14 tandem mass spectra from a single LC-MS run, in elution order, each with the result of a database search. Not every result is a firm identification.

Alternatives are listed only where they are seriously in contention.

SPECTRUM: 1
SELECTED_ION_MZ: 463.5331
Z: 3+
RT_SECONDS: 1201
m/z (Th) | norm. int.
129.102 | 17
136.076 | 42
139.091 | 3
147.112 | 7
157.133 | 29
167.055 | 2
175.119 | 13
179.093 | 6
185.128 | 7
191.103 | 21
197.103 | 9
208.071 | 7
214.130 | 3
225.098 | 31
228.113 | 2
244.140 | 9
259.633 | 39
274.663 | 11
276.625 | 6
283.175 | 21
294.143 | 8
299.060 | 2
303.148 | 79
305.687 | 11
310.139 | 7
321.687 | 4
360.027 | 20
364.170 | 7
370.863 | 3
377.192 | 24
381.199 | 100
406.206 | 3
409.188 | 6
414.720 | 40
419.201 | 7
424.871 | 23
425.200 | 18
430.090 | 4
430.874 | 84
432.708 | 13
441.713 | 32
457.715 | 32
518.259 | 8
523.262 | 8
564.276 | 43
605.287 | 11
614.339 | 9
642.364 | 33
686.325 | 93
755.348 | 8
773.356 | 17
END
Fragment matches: no ion series assigned
Top candidate: no peptide assigned

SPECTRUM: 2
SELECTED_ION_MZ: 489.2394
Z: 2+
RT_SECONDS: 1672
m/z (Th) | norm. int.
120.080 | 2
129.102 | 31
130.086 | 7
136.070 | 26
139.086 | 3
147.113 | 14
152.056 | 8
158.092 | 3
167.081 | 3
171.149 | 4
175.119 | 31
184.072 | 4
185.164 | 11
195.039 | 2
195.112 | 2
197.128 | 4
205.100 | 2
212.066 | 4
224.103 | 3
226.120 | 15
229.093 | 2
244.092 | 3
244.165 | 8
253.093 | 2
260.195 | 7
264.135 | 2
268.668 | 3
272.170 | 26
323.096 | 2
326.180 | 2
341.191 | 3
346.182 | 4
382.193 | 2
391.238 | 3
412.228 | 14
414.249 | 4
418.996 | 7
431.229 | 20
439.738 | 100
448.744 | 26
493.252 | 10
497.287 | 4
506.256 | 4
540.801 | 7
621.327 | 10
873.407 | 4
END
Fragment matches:
- y1, 147.113
- y2, 260.195
- y3, 391.238
- y5, 621.327
- b2, 229.093
- y1-H2O, 129.102
- y1-NH3, 130.086
- b2-NH3, 212.066
Top candidate: NNQETMIK (80%) or other (20%)

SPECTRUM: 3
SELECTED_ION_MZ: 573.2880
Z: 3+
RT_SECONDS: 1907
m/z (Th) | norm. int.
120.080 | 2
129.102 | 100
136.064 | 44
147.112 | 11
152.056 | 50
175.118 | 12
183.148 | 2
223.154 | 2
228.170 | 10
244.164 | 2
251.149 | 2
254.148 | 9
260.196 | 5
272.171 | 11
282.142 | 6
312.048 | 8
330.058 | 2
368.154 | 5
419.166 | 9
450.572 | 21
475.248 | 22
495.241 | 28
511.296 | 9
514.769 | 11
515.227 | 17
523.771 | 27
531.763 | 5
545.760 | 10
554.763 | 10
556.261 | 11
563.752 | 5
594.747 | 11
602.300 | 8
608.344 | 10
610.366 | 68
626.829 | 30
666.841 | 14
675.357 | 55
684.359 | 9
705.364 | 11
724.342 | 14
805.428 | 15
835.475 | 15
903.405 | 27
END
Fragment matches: no ion series assigned
Top candidate: none found

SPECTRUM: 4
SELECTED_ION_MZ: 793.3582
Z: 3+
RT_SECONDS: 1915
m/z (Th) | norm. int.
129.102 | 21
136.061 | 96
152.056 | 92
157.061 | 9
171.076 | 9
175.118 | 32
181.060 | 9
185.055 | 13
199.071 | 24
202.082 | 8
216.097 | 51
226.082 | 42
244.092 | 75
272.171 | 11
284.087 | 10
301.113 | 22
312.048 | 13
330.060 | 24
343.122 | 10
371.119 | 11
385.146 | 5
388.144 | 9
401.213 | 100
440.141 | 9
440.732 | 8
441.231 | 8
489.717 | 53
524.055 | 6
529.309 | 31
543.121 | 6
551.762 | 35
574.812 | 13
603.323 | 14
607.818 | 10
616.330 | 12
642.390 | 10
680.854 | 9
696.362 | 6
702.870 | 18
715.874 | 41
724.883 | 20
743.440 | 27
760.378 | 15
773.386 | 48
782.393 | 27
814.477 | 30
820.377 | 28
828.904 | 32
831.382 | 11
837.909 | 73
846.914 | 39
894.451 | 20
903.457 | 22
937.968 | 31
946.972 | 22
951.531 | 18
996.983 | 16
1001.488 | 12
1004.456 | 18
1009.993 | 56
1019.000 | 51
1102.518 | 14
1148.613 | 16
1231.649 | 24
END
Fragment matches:
- y1, 175.118
- y3, 401.213
- y4, 529.309
- y5, 642.390
- y6, 743.440
- y7, 814.477
- y8, 951.531
- y14++, 831.382
- b2, 244.092
- b3, 301.113
- b4, 388.144
- y10-H3PO4, 1148.613
- y10-H3PO4++, 574.812
- y13-H3PO4++, 724.883
- y14-H3PO4++, 782.393
- y15-H3PO4++, 846.914
- y16-H3PO4++, 903.457
- y17-H3PO4++, 946.972
- y19-H3PO4++, 1019.000
- b2-H2O, 226.082
- b3-NH3, 284.087
- b4-NH3, 371.119
- a2, 216.097
Top candidate: NEGSSIEDAQTS(+79.97)QHATLKPER (98%)
Modified residues: phosphorylation on S12 | Theoretical neutral mass: 2377.0547 Da | Share of listed intensity explained: 42% | Backbone bonds with an ion: 11 of 20 | Protein: CASP8-associated protein 2 (CASP8AP2, Q9UKL3)

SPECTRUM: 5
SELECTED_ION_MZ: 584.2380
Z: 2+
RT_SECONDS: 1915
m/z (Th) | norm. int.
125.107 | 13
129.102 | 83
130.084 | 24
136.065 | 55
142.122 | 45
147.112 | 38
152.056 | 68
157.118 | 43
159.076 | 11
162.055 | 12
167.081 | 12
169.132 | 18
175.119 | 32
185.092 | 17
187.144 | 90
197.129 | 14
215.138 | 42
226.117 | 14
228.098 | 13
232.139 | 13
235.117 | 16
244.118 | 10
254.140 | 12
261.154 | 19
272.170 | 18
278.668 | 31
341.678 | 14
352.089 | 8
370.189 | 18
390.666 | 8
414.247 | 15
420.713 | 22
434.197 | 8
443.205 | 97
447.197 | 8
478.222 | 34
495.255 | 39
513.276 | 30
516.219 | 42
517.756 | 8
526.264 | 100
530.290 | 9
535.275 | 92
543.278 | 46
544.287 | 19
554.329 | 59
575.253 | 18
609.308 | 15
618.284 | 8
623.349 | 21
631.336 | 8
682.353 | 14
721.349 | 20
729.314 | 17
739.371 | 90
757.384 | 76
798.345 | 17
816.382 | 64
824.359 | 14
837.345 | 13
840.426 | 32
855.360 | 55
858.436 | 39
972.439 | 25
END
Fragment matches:
- y1, 147.112
- y2, 261.154
- y6, 729.314
- b2, 215.138
- y1-H2O, 129.102
- y1-NH3, 130.084
- y5-H3PO4, 530.290
- y6-H3PO4, 631.336
- y7-H3PO4, 798.345
- y8-H3PO4, 855.360
- b2-H2O, 197.129
- a2, 187.144
Top candidate: LTGS(+79.97)TSS(+79.97)LNK (55%) or LTGS(+79.97)TS(+79.97)SLNK (30%) or LTGS(+79.97)T(+79.97)SSLNK (5%)
The site of the modification is ambiguous.
Protein: Exocyst complex component 1 (EXOC1, Q9NV70)

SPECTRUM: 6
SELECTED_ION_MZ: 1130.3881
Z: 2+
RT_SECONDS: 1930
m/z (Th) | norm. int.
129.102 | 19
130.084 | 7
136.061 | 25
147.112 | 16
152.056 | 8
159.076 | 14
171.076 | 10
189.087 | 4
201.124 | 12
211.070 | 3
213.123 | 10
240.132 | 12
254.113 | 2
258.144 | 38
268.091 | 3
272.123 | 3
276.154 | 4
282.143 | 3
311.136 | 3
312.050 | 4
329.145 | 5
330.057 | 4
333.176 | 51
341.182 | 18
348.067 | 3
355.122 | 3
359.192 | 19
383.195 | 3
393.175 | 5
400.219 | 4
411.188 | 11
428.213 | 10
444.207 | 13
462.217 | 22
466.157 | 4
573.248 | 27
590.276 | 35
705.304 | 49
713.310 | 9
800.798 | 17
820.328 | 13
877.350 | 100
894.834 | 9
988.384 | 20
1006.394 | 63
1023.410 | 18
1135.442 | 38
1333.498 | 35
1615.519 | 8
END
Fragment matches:
- y1, 147.112
- y2, 276.154
- y3, 333.176
- y4, 462.217
- y5, 590.276
- y6, 705.304
- y7, 820.328
- y8, 877.350
- y9, 1006.394
- y10, 1135.442
- b2, 159.076
- b3, 258.144
- b4, 359.192
- y1-H2O, 129.102
- y1-NH3, 130.084
- y4-H2O, 444.207
- y5-NH3, 573.248
- y9-H2O, 988.384
- y12-H3PO4, 1333.498
- y14-H3PO4, 1615.519
- b3-H2O, 240.132
- b4-H2O, 341.182
- b5-H2O, 428.213
- internal-TS-H2O, 171.076
- internal-TS, 189.087
- internal-VT, 201.124
Top candidate: TGVTSTS(+79.97)DS(+79.97)EEEGDDQEGEK (55%) or TGVTS(+79.97)TSDS(+79.97)EEEGDDQEGEK (20%) or TGVTST(+79.97)SDS(+79.97)EEEGDDQEGEK (20%)
The site of the modification is ambiguous.
Protein: PC4 and SFRS1-interacting protein (PSIP1, O75475)

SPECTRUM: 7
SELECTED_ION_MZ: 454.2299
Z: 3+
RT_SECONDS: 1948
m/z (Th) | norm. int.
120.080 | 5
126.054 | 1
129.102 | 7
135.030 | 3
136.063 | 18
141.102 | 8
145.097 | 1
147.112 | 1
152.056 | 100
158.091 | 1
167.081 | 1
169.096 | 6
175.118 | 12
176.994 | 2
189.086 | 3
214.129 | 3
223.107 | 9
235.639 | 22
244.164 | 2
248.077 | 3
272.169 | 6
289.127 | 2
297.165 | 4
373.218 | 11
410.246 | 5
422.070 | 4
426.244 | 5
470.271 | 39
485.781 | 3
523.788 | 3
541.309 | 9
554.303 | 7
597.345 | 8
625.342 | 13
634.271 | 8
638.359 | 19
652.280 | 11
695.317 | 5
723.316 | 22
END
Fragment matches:
- y1, 175.118
- y3, 373.218
- y4, 470.271
- y4++, 235.639
- y5, 541.309
- y6, 638.359
- b2, 214.129
- b6, 652.280
- b7, 723.316
- y1-NH3, 158.091
- b3-H3PO4, 297.165
- b4-H3PO4, 410.246
- b5-H2O++, 289.127
- b6-H3PO4, 554.303
- b6-H2O, 634.271
- b7-H3PO4, 625.342
- a7, 695.317
- internal-AP-CO, 141.102
- internal-AP, 169.096
Top candidate: RGT(+79.97)LSGAPAPPTR (90%) or RGTLS(+79.97)GAPAPPTR (5%)
The site of the modification is ambiguous.
Modified residues: phosphorylation on T3 | Theoretical neutral mass: 1359.6660 Da | Share of listed intensity explained: 53% | Backbone bonds with an ion: 7 of 12 | Protein: Kinesin-like protein KIFC1 (KIFC1, Q9BW19)

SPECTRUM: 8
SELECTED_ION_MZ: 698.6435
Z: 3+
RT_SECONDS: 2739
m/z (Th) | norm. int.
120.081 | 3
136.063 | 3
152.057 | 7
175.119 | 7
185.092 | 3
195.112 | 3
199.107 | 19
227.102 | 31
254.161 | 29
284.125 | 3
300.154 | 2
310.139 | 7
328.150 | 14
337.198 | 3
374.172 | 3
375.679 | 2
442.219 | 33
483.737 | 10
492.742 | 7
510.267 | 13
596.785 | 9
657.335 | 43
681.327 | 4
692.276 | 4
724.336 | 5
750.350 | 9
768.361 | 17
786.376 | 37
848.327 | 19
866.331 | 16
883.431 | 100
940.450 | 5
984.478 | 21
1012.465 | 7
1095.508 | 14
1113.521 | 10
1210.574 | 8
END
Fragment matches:
- y1, 175.119
- y4, 510.267
- y5, 657.335
- y6, 786.376
- y7, 883.431
- y7++, 442.219
- y8, 984.478
- y8++, 492.742
- y9, 1113.521
- y10, 1210.574
- b2, 254.161
- y6-H2O, 768.361
- y8-H2O++, 483.737
- y9-H2O, 1095.508
- y10-H2O++, 596.785
- b3-H3PO4, 337.198
- b6-H2O, 692.276
- b10-H3PO4, 1012.465
- internal-SP, 185.092
- internal-TP, 199.107
- internal-PE, 227.102
- internal-PET-H2O, 310.139
- internal-PET, 328.150
- internal-PEF, 374.172
- imm. F, 120.081
Top candidate: RPT(+79.97)STSSSPETPEFSTFR (35%) or RPTS(+79.97)TSSSPETPEFSTFR (30%) or RPTSTS(+79.97)SSPETPEFSTFR (15%) or RPTST(+79.97)SSSPETPEFSTFR (10%)
The site of the modification is ambiguous.
Protein: Protein HIDE1 (HIDE1, A8MVS5)

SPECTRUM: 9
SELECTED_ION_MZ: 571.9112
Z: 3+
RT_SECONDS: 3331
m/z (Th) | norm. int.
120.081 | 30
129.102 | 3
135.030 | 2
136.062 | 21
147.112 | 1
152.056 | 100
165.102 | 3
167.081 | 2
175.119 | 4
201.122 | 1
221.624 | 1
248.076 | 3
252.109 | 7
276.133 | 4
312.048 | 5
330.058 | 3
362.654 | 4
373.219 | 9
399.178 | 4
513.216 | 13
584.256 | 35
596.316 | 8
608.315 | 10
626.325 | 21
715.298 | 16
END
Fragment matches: no ion series assigned
Top candidate: unassigned

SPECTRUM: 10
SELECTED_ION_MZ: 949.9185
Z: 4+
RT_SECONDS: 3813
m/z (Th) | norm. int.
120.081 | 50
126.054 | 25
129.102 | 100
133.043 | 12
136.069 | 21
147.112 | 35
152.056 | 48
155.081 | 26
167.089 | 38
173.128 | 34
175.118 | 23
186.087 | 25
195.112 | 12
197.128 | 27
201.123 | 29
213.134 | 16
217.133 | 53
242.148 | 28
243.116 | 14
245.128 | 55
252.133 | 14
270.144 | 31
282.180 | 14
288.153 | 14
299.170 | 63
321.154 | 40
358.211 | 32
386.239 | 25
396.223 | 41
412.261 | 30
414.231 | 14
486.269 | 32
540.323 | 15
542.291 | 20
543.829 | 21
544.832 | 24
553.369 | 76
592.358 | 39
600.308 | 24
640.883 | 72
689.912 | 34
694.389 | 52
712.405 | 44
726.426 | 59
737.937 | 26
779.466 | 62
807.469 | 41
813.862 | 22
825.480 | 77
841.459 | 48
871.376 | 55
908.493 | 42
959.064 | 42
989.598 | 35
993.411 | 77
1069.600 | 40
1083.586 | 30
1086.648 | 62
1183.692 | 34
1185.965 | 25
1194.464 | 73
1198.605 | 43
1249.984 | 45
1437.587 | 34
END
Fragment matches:
- y1, 147.112
- y3, 412.261
- y4, 540.323
- y6, 726.426
- y7, 841.459
- y9, 1083.586
- y9++, 542.291
- y10, 1198.605
- b5, 414.231
- b8, 712.405
- b9, 825.480
- b11, 1069.600
- y1-H2O, 129.102
- y14-H3PO4++, 813.862
- y15-H3PO4++, 871.376
- y17-H3PO4++, 993.411
- y24-H3PO4++, 1437.587
- b5-H2O, 396.223
- b8-H2O, 694.389
- b9-H2O, 807.469
- a5, 386.239
- internal-LGQ, 299.170
- internal-IPF, 358.211
- internal-QIPF, 486.269
- internal-PFLQN, 600.308
- imm. F, 120.081
- imm. C(cam), 133.043
Top candidate: LGGSVLGQIPFLQNC(+57.02)EDEDS(+79.97)DEDDELDSVQHKK (90%)
Modified residues: carbamidomethylation on C15 and phosphorylation on S20 | Theoretical neutral mass: 3795.6459 Da | Share of listed intensity explained: 46% | Backbone bonds with an ion: 11 of 32 | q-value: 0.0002 | Protein: Striatin-4 (STRN4, Q9NRL3)

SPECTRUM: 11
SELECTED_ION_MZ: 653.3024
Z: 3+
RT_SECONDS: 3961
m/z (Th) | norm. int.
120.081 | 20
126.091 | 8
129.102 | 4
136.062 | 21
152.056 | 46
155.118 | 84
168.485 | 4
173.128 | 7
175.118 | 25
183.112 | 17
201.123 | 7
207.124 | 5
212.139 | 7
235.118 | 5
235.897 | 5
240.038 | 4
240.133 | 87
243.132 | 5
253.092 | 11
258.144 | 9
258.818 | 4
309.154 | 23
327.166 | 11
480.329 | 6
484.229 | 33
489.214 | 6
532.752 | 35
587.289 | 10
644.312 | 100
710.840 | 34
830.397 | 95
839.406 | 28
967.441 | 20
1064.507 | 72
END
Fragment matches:
- y1, 175.118
- y4, 587.289
- y5, 644.312
- y6, 830.397
- y7, 967.441
- y7++, 484.229
- y8, 1064.507
- y8++, 532.752
- y11++, 710.840
- y14++, 839.406
- b2-H3PO4, 183.112
- b3-H3PO4, 240.133
- b4-H3PO4, 327.166
- a2, 253.092
- internal-SL-CO, 173.128
- internal-SL, 201.123
- internal-PH-CO, 207.124
- internal-PH, 235.118
- internal-LE, 243.132
- internal-IGS, 258.144
Top candidate: S(+79.97)IGSLLENPHWGPWER (95%) or SIGS(+79.97)LLENPHWGPWER (5%)
The site of the modification is ambiguous.
Modified residues: phosphorylation on S1 | Theoretical neutral mass: 1956.8884 Da | Share of listed intensity explained: 72% | Backbone bonds with an ion: 8 of 15 | Protein: Transcription factor 20 (TCF20, Q9UGU0)

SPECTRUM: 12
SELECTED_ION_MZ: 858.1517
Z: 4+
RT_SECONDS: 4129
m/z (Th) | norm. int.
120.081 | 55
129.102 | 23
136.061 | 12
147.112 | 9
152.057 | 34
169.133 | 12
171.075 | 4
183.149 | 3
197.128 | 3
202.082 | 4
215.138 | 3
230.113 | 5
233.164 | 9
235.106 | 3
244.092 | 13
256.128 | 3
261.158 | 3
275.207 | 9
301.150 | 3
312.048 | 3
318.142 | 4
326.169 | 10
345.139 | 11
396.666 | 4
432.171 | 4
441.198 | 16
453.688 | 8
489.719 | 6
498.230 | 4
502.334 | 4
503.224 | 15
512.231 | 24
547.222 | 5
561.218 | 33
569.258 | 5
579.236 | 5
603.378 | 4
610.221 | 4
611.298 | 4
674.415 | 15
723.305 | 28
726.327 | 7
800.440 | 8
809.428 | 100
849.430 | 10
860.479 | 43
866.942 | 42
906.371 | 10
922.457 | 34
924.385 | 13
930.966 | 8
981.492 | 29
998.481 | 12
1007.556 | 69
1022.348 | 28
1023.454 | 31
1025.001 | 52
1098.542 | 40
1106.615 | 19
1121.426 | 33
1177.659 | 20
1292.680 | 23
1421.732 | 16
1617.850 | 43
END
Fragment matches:
- y1, 147.112
- y2, 275.207
- y4, 502.334
- y5, 603.378
- y6, 674.415
- y8, 860.479
- y9, 1007.556
- y10, 1106.615
- y11, 1177.659
- y12, 1292.680
- y13, 1421.732
- y15, 1617.850
- y15++, 809.428
- y16++, 866.942
- y17++, 930.966
- y18++, 981.492
- y19++, 1025.001
- y20++, 1098.542
- b9, 1022.348
- b10, 1121.426
- b10++, 561.218
- y1-H2O, 129.102
- y17-NH3++, 922.457
- b6-H3PO4, 610.221
- b7-H3PO4, 723.305
- b9-H3PO4, 924.385
- b10-H3PO4, 1023.454
- b10-H3PO4++, 512.231
- internal-PV-CO, 169.133
- internal-PV, 197.128
- internal-SN, 202.082
- internal-TQ, 230.113
- internal-LF-CO, 233.164
- internal-FS, 235.106
- internal-QD, 244.092
- internal-LF, 261.158
- internal-SNV, 301.150
- internal-PVE, 326.169
- internal-TQD, 345.139
- internal-STQD, 432.171
- internal-DPVE, 441.198
- internal-PVEDAV, 611.298
- imm. F, 120.081
Top candidate: KS(+79.97)STGS(+79.97)ISNVLFSTQDPVEDAVFGEATNLKK (25%) or KSS(+79.97)TGS(+79.97)ISNVLFSTQDPVEDAVFGEATNLKK (20%) or KS(+79.97)S(+79.97)TGSISNVLFSTQDPVEDAVFGEATNLKK (20%) or KSST(+79.97)GS(+79.97)ISNVLFSTQDPVEDAVFGEATNLKK (10%) or other (25%)
The site of the modification is ambiguous.

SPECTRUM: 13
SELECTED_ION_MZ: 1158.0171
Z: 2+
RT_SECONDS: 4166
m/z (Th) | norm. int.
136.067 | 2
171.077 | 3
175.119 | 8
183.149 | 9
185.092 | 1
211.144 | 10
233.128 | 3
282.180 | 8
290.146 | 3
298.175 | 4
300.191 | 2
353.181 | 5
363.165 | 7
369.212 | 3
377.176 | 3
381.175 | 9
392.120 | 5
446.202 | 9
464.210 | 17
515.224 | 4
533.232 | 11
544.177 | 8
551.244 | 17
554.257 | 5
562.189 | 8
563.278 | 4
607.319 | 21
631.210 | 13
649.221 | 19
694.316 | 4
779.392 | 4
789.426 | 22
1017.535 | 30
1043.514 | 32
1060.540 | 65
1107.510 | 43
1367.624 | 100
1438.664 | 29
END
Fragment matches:
- y1, 175.119
- y2, 290.146
- y3, 377.176
- y4, 464.210
- y5, 563.278
- y6, 694.316
- y10, 1107.510
- y10++, 554.257
- y12, 1367.624
- y13, 1438.664
- b3, 392.120
- y4-H2O, 446.202
- b4-H3PO4, 381.175
- b5-H2O, 562.189
- b6-H2O, 649.221
- b8-H3PO4, 779.392
- internal-PL-CO, 183.149
- internal-SP, 185.092
- internal-PL, 211.144
- internal-PLA, 282.180
- internal-SPL, 298.175
- internal-SPLA, 369.212
Top candidate: (-17.03)-QLS(+79.97)STSPLAPYPTSQMVSSDR (80%) or (-17.03)-QLSS(+79.97)TSPLAPYPTSQMVSSDR (10%)
The site of the modification is ambiguous.
Protein: CREB-regulated transcription coactivator 3 (CRTC3, Q6UUV7)

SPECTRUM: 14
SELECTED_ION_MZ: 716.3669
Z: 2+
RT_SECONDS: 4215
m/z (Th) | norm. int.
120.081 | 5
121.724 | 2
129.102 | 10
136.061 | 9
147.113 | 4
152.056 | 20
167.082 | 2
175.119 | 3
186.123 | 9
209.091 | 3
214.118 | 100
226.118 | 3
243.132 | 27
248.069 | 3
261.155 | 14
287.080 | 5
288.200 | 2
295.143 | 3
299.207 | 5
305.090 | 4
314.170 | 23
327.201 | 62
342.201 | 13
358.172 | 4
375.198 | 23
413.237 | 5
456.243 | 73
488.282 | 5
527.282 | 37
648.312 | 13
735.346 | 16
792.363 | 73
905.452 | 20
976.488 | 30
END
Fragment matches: no ion series assigned
Top candidate: none found

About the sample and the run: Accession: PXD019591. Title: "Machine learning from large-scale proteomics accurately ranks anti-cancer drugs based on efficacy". The sample derives from Homo sapiens. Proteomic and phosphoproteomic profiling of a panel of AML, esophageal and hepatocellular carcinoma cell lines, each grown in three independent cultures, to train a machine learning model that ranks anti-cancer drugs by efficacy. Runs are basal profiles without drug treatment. enzyme=trypsin. Mass spectrometer: Q Exactive Plus.